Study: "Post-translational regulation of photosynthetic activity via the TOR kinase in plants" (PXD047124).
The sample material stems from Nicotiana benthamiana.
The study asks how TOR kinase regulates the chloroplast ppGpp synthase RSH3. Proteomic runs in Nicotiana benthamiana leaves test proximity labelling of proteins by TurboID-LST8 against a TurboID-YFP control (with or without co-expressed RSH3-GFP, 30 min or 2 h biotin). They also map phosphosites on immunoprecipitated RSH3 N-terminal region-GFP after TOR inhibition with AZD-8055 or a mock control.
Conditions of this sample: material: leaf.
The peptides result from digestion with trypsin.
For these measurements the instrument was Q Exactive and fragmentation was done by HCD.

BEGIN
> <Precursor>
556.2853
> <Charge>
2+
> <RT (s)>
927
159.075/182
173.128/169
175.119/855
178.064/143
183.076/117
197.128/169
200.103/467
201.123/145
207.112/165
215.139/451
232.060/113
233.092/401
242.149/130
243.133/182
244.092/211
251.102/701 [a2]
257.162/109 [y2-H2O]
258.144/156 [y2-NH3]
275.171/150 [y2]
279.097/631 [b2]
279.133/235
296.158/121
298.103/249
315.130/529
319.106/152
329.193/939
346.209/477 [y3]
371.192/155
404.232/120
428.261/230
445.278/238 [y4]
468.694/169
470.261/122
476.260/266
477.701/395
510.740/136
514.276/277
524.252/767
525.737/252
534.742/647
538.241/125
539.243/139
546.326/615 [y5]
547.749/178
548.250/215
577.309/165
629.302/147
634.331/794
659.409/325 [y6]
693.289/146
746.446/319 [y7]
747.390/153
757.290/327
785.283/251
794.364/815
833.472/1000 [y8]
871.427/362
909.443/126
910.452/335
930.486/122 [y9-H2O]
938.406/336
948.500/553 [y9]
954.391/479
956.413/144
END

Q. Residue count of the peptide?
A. Length: 10 residues.

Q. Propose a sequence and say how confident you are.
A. YDSSITVAQK
How sure: near certain
Likely co-fragmented peptide: SAC[Carbamidomethyl]C[Carbamidomethyl]GTGPFR/2 at m/z 556.73, with 159.075 b2 | 175.119 y1 | 319.106 b3 | 476.260 y4 | 577.309 y5 | 634.331 y6 | 794.364 y7 | 954.391 y8